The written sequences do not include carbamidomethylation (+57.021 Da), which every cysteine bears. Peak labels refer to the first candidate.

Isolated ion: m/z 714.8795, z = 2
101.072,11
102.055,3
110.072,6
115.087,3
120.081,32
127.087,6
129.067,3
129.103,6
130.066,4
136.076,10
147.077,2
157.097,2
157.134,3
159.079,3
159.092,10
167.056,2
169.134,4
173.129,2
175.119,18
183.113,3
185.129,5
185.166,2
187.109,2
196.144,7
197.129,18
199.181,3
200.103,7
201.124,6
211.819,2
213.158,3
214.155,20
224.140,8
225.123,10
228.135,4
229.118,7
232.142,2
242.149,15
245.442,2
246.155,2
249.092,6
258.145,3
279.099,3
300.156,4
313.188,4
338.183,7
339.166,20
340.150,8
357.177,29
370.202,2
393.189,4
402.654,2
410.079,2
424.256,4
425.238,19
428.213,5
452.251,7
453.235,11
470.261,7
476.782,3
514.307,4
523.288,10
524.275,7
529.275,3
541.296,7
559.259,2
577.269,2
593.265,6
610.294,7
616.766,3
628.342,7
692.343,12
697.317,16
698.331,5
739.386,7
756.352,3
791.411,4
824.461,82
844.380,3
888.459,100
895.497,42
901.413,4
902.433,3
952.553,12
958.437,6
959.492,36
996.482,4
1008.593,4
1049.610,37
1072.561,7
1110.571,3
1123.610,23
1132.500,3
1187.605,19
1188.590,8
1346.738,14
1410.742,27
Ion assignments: [(175.119, "y1"), (393.189, "y3"), (593.265, "y5"), (692.343, "y6"), (791.411, "y7"), (888.459, "y8"), (959.492, "y9"), (1072.561, "y10"), (1187.605, "y11"), (242.149, "b2"), (357.177, "b3"), (470.261, "b4"), (541.296, "b5"), (628.342, "y6-64"), (824.461, "y8-64"), (895.497, "y9-64"), (1123.610, "y11-64"), (224.140, "b2-18"), (225.123, "b2-17"), (339.166, "b3-18"), (340.150, "b3-17"), (452.251, "b4-18"), (453.235, "b4-17"), (523.288, "b5-18"), (524.275, "b5-17"), (101.072, "a1"), (214.155, "a2"), (300.156, "int. DIA"), (102.055, "E immonium")]
Best hit: QLDIAPVVAEAM(ox)R, probability 99%
PTMs: oxidation on M12 | Error: +0.1 ppm | Cleavages seen: 9 of 12 | Species: Pseudomonas aeruginosa | Order taken from the database: Q1-L2, A9-E10, A11-M12

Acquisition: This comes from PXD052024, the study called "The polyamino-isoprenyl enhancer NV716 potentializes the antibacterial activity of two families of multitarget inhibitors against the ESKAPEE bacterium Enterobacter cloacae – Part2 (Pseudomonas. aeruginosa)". Taxon: Pseudomonas aeruginosa BWHPSA046. The peptides come from proteins digested with trypsin. Data were collected on Q Exactive Plus. Charge deconvolution was applied to those fragments whose charge was readable.